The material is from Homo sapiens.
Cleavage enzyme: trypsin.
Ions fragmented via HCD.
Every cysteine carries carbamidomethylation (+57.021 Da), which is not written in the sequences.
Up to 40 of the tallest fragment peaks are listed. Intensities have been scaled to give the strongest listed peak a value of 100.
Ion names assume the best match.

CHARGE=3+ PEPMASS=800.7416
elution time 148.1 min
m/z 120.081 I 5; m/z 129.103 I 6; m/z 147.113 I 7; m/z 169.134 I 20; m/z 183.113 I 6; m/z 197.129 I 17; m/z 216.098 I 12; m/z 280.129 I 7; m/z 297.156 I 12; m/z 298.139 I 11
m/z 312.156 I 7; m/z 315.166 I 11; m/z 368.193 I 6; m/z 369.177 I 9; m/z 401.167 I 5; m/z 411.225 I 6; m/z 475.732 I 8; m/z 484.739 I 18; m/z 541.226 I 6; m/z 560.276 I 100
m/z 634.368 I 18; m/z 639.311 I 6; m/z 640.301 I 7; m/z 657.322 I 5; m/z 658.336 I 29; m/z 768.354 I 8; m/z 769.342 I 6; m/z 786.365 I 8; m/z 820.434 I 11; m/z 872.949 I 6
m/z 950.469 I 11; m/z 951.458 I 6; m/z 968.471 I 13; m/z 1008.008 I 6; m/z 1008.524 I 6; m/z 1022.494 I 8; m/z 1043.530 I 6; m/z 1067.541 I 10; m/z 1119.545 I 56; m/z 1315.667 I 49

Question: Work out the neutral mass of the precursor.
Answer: The m/z less the proton mass (1.00728), all multiplied by 3, is 2399.203 Da.

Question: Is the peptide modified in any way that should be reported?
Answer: Yes. Mods: deamidation on N5.

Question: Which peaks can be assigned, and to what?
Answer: y1 at 147.113, y5 at 634.368, y7 at 820.434, y9 at 1022.494, y10 at 1119.545, y10^2+ at 560.276, y12 at 1315.667, y12^2+ at 658.336, y19^2+ at 1008.008, y20^2+ at 1043.530, b2 at 216.098, b3 at 315.166, b7 at 657.322, b8 at 786.365, y1-H2O at 129.103, b3-H2O at 297.156, b3-NH3 at 298.139, b4-H2O at 368.193, b4-NH3 at 369.177, b6-NH3 at 541.226, b7-H2O at 639.311, b7-NH3 at 640.301, b8-H2O at 768.354, b8-NH3 at 769.342, b10-H2O at 968.471, b11-H2O at 1067.541, VP-CO internal at 169.134, VP internal at 197.129, N[Deamidated]GVE internal at 401.167, F immonium at 120.081

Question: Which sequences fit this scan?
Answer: QSVAN[Deamidated]GVEISVPVPSDADSPRFK, probability 0.99